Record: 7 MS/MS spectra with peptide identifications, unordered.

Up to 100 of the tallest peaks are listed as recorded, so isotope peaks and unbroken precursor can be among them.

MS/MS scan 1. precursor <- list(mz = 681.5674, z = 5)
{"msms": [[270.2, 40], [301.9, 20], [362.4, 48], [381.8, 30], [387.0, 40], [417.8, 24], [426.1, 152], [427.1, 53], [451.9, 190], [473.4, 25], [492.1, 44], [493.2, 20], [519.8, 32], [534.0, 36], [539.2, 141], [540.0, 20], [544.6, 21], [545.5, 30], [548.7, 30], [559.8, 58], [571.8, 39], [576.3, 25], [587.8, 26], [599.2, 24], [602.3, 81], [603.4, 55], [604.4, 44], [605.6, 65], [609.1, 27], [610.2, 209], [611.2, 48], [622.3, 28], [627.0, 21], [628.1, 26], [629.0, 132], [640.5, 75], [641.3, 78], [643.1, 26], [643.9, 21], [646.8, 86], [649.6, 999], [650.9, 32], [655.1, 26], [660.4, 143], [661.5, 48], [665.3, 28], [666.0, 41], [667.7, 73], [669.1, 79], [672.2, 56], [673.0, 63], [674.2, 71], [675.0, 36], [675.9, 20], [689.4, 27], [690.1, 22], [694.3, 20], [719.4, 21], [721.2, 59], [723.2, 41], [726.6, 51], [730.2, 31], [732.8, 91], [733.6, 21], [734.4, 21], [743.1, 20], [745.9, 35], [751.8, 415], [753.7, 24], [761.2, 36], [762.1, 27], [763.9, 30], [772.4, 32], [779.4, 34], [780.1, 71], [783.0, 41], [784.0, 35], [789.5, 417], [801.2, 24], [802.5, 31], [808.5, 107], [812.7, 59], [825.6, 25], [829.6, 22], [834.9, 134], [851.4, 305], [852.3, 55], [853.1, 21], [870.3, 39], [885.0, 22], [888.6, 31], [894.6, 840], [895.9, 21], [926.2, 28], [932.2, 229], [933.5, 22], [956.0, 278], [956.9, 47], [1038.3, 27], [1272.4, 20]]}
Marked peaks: 426.1 [y3]; 427.1 [y3 isotope]; 451.9 [b4 2+]; 539.2 [y4]; 540.0 [y4 isotope]; 610.2 [y5]; 611.2 [y5 isotope]; 660.4 [y12-H2O 2+]; 732.8 [b12 3+]; 751.8 [b13 3+]; 789.5 [b14 3+]; 808.5 [b15 3+]; 834.9 [y19 3+]; 851.4 [b16 3+]; 894.6 [b17 3+]; 932.2 [b18 3+]; 956.0 [b19 3+]
Interpretation: [TMT6plex]-SK[TMT6plex]LDWESFK[TMT6plex]EEEGIGEELAIHNR, 99%
Error: -0.6 ppm
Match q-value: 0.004
Neutral mass: 3402.801 Da

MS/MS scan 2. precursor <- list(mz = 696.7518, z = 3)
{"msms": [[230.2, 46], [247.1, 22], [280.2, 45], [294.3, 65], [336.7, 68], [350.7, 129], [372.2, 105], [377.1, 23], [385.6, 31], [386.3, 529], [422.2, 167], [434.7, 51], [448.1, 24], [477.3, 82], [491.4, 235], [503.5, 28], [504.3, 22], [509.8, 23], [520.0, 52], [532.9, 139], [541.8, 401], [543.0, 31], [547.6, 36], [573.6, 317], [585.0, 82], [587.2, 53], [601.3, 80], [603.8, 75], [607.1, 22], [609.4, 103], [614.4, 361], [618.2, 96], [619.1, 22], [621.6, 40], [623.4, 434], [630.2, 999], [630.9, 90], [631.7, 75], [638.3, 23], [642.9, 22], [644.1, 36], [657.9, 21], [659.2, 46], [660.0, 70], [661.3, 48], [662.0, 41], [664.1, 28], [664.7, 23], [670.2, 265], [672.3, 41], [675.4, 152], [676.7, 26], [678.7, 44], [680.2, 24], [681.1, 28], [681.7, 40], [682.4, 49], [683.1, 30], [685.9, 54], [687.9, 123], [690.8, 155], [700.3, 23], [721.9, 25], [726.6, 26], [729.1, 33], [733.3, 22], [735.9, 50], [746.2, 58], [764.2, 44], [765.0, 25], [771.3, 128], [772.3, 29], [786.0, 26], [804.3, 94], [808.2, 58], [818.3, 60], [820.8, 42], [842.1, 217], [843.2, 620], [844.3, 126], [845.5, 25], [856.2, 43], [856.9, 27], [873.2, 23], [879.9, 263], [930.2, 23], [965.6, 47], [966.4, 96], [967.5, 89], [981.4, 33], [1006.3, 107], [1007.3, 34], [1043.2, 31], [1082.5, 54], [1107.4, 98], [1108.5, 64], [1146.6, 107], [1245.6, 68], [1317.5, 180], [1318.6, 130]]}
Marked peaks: 350.7 [b2 2+]; 377.1 [y3]; 386.3 [b3 2+]; 422.2 [y8 2+]; 448.1 [y4]; 491.4 [b5 2+]; 541.8 [b6 2+]; 587.2 [b1]; 614.4 [b7-H2O 2+]; 618.2 [y6]; 619.1 [y6 isotope]; 623.4 [b7 2+]; 659.2 [y12 2+]; 690.8 [precursor-H2O 3+]; 700.3 [b2]; 735.9 [b9 2+]; 746.2 [y7]; 771.3 [b3]; 772.3 [b3 isotope]; 820.8 [b11 2+]; 843.2 [y8]; 844.3 [y8 isotope]; 1006.3 [y9]; 1007.3 [y9 isotope]; 1082.5 [b6]; 1107.4 [y10]; 1108.5 [y10 isotope]; 1245.6 [b7]; 1317.5 [y12]; 1318.6 [y12 isotope]
Interpretation: [TMT6plex]-K[TMT6plex]LAPITYPQGLAMAR, 99%
Error: +0.2 ppm
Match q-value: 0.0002
Neutral mass: 2087.234 Da

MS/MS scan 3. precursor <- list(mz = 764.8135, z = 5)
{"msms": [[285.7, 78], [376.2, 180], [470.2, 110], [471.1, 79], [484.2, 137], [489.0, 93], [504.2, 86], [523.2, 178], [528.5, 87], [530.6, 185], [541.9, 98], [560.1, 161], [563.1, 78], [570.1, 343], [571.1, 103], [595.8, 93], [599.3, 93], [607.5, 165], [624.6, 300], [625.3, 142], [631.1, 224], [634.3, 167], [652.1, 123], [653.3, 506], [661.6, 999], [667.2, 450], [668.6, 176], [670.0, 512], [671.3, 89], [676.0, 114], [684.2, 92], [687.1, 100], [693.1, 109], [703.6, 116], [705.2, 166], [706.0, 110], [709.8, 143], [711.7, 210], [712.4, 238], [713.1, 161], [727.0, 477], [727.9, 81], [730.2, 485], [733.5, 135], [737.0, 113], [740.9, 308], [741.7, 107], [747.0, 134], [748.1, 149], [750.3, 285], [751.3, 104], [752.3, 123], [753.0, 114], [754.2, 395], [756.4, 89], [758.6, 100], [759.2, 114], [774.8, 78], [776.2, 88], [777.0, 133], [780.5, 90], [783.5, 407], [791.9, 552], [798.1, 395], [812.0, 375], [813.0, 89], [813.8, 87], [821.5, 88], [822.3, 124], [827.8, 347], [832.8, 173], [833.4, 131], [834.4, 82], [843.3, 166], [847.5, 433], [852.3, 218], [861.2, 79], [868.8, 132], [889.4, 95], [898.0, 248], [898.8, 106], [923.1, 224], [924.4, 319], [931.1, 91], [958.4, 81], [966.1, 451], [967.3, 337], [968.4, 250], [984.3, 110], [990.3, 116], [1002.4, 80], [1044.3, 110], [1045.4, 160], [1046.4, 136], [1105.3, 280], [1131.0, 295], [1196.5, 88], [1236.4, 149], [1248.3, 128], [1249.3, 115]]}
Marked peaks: 285.7 [y3 2+]; 376.2 [y1]; 563.1 [b9 2+]; 570.1 [y3]; 571.1 [y3 isotope]; 670.0 [b4]; 684.2 [y4]; 798.1 [b5]; 812.0 [y5]; 813.0 [y5 isotope]; 898.0 [b18 2+]; 924.4 [b19-H2O 2+]; 1196.5 [b10]
Interpretation: [TMT6plex]-LAQQQANAAAAAAAAAATATSTAATTPAAAAQQNPPK[TMT6plex], 90%
Error: +0.8 ppm
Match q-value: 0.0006
Neutral mass: 3819.031 Da

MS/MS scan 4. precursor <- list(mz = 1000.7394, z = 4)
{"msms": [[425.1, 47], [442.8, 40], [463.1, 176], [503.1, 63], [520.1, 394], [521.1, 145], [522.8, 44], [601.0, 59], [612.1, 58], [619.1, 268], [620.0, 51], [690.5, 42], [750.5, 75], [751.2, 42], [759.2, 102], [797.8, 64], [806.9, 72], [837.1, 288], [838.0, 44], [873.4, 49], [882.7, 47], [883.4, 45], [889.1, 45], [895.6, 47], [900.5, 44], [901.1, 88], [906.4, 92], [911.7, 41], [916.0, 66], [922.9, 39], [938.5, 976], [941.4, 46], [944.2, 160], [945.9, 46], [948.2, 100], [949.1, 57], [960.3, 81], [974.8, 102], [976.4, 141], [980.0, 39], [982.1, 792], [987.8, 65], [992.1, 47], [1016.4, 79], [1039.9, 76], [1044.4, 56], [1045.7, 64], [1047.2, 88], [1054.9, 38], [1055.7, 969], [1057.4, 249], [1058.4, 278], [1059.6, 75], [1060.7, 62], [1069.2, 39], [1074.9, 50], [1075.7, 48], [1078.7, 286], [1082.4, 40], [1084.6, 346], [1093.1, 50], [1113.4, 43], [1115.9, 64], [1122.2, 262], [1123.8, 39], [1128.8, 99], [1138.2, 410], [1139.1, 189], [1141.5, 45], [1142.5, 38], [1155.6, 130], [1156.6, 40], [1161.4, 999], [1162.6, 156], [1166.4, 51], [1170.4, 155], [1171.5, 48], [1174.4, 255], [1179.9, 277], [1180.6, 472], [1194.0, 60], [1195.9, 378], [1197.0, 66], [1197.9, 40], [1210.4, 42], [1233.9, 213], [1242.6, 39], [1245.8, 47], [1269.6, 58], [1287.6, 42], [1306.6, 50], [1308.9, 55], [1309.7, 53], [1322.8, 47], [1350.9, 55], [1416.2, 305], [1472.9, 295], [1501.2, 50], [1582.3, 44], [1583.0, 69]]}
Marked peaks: 463.1 [y3]; 503.1 [y4-NH3]; 520.1 [y4]; 521.1 [y4 isotope]; 619.1 [y5]; 620.0 [y5 isotope]; 759.2 [b6]; 837.1 [y7]; 838.0 [y7 isotope]; 941.4 [y16 2+]; 960.3 [b18 2+]; 1044.4 [b8]; 1057.4 [y9]; 1138.2 [b21 2+]; 1141.5 [y20 2+]; 1170.4 [y10]; 1171.5 [y10 isotope]; 1195.9 [b22 2+]; 1269.6 [b11-H2O]; 1287.6 [b11]; 1416.2 [b26 2+]; 1582.3 [b29 2+]
Interpretation: [TMT6plex]-GTNTGVWVGVSGSEASEALSRDPETLLGYSMVGC[Carbamidomethyl]QR, 90%
Error: -0.5 ppm
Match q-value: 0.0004
Neutral mass: 3998.928 Da

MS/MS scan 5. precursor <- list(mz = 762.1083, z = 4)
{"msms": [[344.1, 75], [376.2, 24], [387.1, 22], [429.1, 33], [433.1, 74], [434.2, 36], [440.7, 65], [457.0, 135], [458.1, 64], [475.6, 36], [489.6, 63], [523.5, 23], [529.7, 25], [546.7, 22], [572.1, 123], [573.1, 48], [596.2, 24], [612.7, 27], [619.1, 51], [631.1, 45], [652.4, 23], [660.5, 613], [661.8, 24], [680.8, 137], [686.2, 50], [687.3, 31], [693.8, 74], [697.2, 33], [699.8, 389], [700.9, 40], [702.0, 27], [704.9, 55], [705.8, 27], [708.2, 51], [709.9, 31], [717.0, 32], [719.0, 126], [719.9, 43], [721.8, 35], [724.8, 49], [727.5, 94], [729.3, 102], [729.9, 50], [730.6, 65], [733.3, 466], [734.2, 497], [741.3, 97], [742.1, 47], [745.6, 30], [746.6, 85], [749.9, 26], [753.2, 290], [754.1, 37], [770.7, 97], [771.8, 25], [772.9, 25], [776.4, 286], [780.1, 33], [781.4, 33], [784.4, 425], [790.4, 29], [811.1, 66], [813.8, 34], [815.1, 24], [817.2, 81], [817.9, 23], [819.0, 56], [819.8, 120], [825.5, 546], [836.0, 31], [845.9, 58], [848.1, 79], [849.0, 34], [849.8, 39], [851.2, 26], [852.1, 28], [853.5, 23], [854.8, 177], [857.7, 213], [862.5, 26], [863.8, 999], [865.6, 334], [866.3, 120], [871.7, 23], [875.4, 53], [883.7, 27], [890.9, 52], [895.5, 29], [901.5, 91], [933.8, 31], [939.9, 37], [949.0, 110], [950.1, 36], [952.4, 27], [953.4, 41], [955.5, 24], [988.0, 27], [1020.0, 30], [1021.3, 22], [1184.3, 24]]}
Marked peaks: 376.2 [y1]; 457.0 [b4]; 572.1 [b5]; 573.1 [b5 isotope]; 660.5 [b13 2+]; 680.8 [y17 3+]; 699.8 [y18 3+]; 719.0 [b6]; 719.9 [b6 isotope]; 733.3 [y19 3+]; 734.2 [y10 2+]; 776.4 [y20 3+]; 784.4 [y11 2+]; 825.5 [y21 3+]; 848.1 [b7]; 849.0 [b7 isotope]; 901.5 [y23 3+]; 949.0 [b8]; 950.1 [b8 isotope]
Interpretation: [Acetyl]-ADDLDFETGDAGASATFPMQC[Carbamidomethyl]SALRK[TMT6plex], 99%
Error: -0.6 ppm
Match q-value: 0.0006
Neutral mass: 3044.404 Da

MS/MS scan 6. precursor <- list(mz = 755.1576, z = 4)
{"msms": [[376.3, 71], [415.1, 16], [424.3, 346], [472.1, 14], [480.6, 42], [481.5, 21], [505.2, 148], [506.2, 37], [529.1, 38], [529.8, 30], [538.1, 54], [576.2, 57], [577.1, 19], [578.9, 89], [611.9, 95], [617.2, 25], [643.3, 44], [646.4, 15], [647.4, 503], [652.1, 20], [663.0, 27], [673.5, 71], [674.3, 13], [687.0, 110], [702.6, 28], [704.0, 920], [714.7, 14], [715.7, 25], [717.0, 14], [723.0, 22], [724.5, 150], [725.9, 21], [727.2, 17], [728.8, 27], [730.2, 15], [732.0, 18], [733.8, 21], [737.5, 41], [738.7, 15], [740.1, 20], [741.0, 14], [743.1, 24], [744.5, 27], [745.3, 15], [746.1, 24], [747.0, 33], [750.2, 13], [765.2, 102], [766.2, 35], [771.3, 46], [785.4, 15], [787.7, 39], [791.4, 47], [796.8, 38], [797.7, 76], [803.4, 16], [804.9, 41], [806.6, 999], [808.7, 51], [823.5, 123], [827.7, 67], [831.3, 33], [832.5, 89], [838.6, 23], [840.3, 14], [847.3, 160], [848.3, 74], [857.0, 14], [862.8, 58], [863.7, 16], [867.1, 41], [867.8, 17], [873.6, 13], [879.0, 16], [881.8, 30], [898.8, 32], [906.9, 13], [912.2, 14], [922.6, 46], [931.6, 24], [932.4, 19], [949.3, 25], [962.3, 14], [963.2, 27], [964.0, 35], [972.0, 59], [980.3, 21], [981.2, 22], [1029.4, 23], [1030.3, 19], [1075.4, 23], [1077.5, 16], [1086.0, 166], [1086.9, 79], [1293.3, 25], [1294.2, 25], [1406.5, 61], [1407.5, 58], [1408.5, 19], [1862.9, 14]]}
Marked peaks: 376.3 [y1]; 424.3 [y6 2+]; 480.6 [y7 2+]; 505.2 [y2]; 506.2 [y2 isotope]; 576.2 [y3]; 577.1 [y3 isotope]; 578.9 [y9 2+]; 611.9 [b10 2+]; 617.2 [b5]; 643.3 [y10 2+]; 647.4 [b11 2+]; 687.0 [y11 2+]; 704.0 [b12 2+]; 806.6 [y14 2+]; 823.5 [b15 2+]; 847.3 [y6]; 848.3 [y6 isotope]; 862.8 [y15 2+]; 867.1 [b16 2+]; 972.0 [y17 2+]; 1029.4 [b19 2+]; 1075.4 [b9]; 1086.0 [b20 2+]; 1294.2 [y23 2+]; 1406.5 [b12]; 1407.5 [b12 isotope]
Interpretation: [TMT6plex]-GSGSVDETLFALPAASEPVIPSSAEK[TMT6plex], 99%
Error: +0.1 ppm
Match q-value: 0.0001
Neutral mass: 3016.601 Da

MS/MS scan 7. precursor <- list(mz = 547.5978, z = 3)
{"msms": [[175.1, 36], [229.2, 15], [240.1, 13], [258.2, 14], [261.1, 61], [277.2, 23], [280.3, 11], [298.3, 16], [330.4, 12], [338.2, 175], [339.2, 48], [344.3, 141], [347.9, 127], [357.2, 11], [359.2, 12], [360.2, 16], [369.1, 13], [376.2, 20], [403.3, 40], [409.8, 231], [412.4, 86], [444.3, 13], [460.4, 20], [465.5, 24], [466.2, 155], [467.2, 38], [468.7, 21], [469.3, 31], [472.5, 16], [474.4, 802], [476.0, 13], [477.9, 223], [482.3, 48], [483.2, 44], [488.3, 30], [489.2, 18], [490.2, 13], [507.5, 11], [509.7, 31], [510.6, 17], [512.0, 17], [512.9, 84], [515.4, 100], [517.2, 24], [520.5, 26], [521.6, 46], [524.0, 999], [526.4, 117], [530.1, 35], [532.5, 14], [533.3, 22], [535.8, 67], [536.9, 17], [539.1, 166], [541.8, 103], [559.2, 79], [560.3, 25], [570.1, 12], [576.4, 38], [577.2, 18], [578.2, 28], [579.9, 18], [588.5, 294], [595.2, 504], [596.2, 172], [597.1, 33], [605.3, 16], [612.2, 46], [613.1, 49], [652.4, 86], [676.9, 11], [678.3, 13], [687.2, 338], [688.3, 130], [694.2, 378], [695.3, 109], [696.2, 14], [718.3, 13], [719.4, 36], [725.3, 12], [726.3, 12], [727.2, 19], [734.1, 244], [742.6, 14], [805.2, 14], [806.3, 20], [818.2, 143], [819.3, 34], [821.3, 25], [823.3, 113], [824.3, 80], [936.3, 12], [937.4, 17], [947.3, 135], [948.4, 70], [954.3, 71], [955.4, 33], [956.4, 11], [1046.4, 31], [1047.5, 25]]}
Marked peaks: 175.1 [y1]; 338.2 [y2]; 344.3 [b4 2+]; 347.9 [y5 2+]; 409.8 [b5 2+]; 412.4 [y6 2+]; 466.2 [y3]; 467.2 [y3 isotope]; 474.4 [b6 2+]; 477.9 [y7 2+]; 488.3 [b2]; 524.0 [b7 2+]; 559.2 [b3]; 560.3 [b3 isotope]; 578.2 [y4-NH3]; 588.5 [b8 2+]; 595.2 [y4]; 596.2 [y4 isotope]; 652.4 [b9 2+]; 687.2 [b4]; 688.3 [b4 isotope]; 694.2 [y5]; 695.3 [y5 isotope]; 734.1 [b10 2+]; 806.3 [y6-NH3]; 818.2 [b5]; 819.3 [b5 isotope]; 823.3 [y6]; 947.3 [b6]; 948.4 [b6 isotope]; 954.3 [y7]; 955.4 [y7 isotope]; 1046.4 [b7]; 1047.5 [b7 isotope]
Interpretation: [TMT6plex]-EEAQMEVEQYR, 99%
Error: +0.1 ppm
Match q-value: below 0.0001
Neutral mass: 1639.772 Da

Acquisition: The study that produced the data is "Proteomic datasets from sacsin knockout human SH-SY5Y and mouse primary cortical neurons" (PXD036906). organism=Mus musculus. Protease used: trypsin. Fragmentation = CID. Fragment tolerance: 0.5 m/z.